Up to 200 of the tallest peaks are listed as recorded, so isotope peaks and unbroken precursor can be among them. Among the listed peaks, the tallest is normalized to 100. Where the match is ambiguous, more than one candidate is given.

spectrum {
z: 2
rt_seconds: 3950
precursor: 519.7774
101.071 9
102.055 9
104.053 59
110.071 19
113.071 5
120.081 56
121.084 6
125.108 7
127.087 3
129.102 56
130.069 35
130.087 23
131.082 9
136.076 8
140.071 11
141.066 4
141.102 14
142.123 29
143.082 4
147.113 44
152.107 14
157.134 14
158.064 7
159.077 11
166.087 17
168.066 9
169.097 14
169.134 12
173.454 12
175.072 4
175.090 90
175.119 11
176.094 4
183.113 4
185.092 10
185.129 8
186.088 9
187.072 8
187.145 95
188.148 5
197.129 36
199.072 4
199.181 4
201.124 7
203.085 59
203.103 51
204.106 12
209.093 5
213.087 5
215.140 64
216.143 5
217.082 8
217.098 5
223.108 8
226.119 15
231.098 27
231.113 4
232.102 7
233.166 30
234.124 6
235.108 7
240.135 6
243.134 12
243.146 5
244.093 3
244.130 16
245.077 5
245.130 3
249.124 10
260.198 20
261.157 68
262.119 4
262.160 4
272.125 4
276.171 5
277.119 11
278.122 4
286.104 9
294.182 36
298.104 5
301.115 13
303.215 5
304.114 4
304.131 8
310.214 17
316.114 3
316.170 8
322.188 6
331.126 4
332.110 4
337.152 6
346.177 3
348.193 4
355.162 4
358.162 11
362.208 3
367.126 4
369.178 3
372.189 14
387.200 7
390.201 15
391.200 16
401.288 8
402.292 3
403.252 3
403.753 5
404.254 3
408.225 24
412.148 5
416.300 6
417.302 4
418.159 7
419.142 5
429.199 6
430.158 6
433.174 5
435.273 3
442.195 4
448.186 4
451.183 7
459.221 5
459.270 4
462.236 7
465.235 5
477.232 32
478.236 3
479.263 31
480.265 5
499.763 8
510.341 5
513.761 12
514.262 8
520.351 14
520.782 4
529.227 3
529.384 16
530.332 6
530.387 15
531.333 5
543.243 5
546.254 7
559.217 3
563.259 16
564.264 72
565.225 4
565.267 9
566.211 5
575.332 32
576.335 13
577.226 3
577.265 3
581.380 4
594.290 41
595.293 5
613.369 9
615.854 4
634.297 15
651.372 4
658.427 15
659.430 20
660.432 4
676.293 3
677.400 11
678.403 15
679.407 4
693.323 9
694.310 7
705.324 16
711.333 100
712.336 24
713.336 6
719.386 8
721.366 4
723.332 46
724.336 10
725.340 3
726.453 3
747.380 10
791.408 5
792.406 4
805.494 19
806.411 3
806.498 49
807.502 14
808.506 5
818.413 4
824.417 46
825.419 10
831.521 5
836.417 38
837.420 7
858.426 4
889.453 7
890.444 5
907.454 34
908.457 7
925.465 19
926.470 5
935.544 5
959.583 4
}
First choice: LTIFSSENK (high, 99%)
Calculated mass: 1037.5393 Da
Precursor error: +0.9 ppm
Bonds covered: 8 of 8
From protein: SpoIID/LytB domain protein (HMPREF0397_1364, D5RDS9)
Precursor neutral mass: 1037.540 Da
Stretches of unproven order: none
Labelled peaks: 147.11 y1, 261.16 y2, 390.20 y3, 477.23 y4, 564.26 y5, 711.33 y6, 824.42 y7, 925.47 y8, 215.14 b2, 129.10 y1-H2O, 130.09 y1-NH3, 243.15 y2-H2O, 244.13 y2-NH3, 372.19 y3-H2O, 459.22 y4-H2O, 546.25 y5-H2O, 693.32 y6-H2O, 694.31 y6-NH3, 806.41 y7-H2O, 907.45 y8-H2O, 197.13 b2-H2O, 310.21 b3-H2O, 187.15 a2, 286.10 internal SSE-H2O, 304.11 internal SSE, 331.13 internal SEN, 348.19 internal IFS, 362.21 internal TIF, 418.16 internal SSEN, 451.18 internal FSSE, 102.06 imm E, 120.08 imm F, 121.08 imm F 13C, 188.15 a2 13C, 216.14 b2 13C, 245.13 y2-NH3 13C, 262.16 y2 13C, 478.24 y4 13C, 565.27 y5 13C, 712.34 y6 13C, 713.34 y6 13C2, 825.42 y7 13C, 908.46 y8-H2O 13C, 926.47 y8 13C
Apparently also in the isolation window: MALEDANFK [z=2] - 203.09 b2, 294.18 y2, 316.17 b3, 408.23 y3, 479.26 y4, 594.29 y5, 723.33 y6, 836.42 y7

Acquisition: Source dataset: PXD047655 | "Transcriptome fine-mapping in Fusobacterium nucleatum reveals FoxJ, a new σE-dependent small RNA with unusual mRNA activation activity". Taxon: Fusobacterium nucleatum subsp. nucleatum ATCC 23726. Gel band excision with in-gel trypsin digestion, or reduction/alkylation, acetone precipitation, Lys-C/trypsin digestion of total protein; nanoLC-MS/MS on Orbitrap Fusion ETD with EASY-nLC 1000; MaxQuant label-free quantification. Sample conditions: strain: ATCC 23726; material: cells; genome: NZ_CP028109.1. The digest was prepared with trypsin. Fragment spectra were generated by HCD and measured on Orbitrap Fusion.